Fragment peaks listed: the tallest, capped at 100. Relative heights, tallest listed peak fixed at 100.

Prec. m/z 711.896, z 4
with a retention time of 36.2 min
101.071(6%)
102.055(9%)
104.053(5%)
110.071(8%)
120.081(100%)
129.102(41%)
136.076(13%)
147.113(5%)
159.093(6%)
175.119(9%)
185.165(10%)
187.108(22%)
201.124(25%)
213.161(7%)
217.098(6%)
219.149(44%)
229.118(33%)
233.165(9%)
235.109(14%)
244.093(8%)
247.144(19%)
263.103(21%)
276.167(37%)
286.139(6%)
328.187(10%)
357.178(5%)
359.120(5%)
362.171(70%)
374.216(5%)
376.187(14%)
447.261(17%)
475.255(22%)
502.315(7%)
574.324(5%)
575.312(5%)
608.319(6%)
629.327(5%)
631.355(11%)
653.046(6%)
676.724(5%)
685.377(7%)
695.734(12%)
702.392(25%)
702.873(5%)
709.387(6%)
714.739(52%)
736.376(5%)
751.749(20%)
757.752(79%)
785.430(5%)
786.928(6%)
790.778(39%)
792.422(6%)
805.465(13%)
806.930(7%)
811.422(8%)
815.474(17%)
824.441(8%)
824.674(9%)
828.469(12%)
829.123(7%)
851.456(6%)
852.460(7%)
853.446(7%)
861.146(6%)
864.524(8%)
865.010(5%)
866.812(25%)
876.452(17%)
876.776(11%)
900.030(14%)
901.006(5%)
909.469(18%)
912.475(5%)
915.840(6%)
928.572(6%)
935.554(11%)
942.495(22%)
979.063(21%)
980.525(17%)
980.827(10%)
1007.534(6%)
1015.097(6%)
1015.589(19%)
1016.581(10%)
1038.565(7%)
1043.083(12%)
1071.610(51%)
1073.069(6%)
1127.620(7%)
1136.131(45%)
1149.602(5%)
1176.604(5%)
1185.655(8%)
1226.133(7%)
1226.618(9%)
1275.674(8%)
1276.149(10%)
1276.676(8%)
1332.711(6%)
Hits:
1) VFDLVEGGASAASLREKVSLLAEKAQR (almost certain, 99%)
Mods: none
Chemical formula: C124H210N36O40
Theoretical neutral mass: 2843.5505 Da
Bond coverage: 20 of 26
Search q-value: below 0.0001
Species: Akkermansia muciniphila
Observed mass: 2843.555 Da
Residues the ladder does not order: S13-V18, A25-Q26
What each peak is:
imm F 120.081
y22^3 757.752
b3 362.171
y21^3 714.739
y21^2 1071.610
y22^2 1136.131
a2 219.149
y23^3 790.778
int. DL 229.118
int. SL 201.124
y25^3 866.812
y6 702.392
b4 475.255
int. VS 187.108
int. FD 263.103
y18^2 979.063
b2 247.144
y9 1015.589
a4 447.261
y7 815.474
int. FDL 376.187
y16^2 900.030
int. FD-CO 235.109
y20^3 695.734
y20^2 1043.083
y24^3 828.469
y17^2 935.554
y5 631.355
int. DLV 328.187
int. LV-CO 185.165
y1 175.119
imm E 102.055
y23^2 1185.655
y15^2 864.524
int. EGG 244.093
y4 502.315
int. LV 213.161
y22-NH3^2 1127.620
y8 928.572
int. VEG 286.139
y26^3 915.840
y18^3 653.046
imm Q 101.071
y3 374.216
y19^3 676.724
b5 574.324

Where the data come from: Species of origin: Akkermansia muciniphila ATCC BAA-835. The sample: strain: MucT (ATCC BAA-835); material: cells; medium: basal medium; treatment: vehicle control; time: 21 h. Protease used: trypsin. For these measurements the instrument was Orbitrap Exploris 480 and fragmentation was done by HCD.